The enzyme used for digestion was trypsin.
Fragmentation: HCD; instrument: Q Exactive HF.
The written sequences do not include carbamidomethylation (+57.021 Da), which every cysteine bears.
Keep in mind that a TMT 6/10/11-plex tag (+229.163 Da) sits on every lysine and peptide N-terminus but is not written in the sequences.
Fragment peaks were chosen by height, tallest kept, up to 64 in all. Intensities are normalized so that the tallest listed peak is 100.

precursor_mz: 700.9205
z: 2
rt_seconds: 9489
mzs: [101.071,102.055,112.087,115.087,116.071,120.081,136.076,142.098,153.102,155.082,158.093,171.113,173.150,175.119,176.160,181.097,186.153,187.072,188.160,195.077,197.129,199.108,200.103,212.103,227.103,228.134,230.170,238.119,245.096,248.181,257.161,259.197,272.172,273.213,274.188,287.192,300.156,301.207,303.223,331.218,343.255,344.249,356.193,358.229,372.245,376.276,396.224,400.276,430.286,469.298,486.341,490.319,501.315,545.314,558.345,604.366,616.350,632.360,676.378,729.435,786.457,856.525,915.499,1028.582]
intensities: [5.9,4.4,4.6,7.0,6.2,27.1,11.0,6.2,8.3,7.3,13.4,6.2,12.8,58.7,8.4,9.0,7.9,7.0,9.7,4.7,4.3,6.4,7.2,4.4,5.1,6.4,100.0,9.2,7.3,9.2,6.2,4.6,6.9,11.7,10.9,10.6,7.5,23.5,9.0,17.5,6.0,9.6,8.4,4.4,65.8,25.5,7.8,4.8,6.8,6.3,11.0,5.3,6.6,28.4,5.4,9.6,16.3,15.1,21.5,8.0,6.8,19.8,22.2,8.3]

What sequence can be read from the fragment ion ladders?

Precursor (2+) at m/z 700.9205: neutral mass 1399.826 Da.

Series: y; read from: C-terminus; start: water plus a proton (19.018):
y1 175.119: +156.101 = R
y2 274.188: +99.069 = V
y4 486.341: +212.153 = possibly L/I + V (order not shown)
y ion 856.525: +370.184 = an open gap
Subtracting the last y ion from MH+: 544.31 = an open gap

b series read N-terminus first; origin at a proton (1.007):
b1 331.218: +330.211 = T with the terminal +229.16
b2 430.286: +99.068 = V
b3 545.314: +115.028 = D
b4 616.350: +71.036 = A
b5 729.435: +113.085 = L/I
b6 786.457: +57.022 = G
b7 915.499: +129.042 = E
b8 1028.582: +113.083 = L/I
Between the last b ion and the whole peptide (MH+ - H2O): 354.24 = an open gap

Between the cleavages of b 1028.582 and y 274.188, by the precursor mass: 99.07 = V

TVDALGEIVVR matches; calculated mass 1399.824 Da. Note that the steps do not separate L from I.

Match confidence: very strong, 99%
Fragment ions: 102.055: imm E | 112.087: imm R-NH3 | 158.093: y(1)-NH3 | 175.119: y(1) | 230.170: whole tag | 257.161: y(2)-NH3 | 274.188: y(2) | 300.156: internal-DAL | 303.223: a(1) | 331.218: b(1) | 430.286: b(2) | 486.341: y(4) | 545.314: b(3) | 616.350: b(4) | 729.435: b(5) | 786.457: b(6) | 856.525: y(8) | 915.499: b(7) | 1028.582: b(8)